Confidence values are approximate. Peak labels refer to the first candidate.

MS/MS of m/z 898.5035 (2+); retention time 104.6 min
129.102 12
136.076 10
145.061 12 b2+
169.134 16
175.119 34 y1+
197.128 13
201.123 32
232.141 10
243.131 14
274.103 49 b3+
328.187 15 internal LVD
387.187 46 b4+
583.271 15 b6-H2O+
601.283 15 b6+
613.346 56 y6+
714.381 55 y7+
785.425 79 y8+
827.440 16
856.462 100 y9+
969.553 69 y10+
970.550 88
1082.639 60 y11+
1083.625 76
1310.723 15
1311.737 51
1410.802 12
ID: SGELVDILIAATPAAAQR - 99%
Modified residues: none
Precursor mass error: +4.7 ppm
Explained intensity: 63%
Bond coverage: 11 of 17
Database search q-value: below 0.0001
Observed mass: 1794.992 Da

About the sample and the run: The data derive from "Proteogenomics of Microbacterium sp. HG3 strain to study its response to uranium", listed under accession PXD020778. Derived from Microbacterium sp. The sample: strain: HG3. For digestion, trypsin was used. Recorded on Q Exactive HF.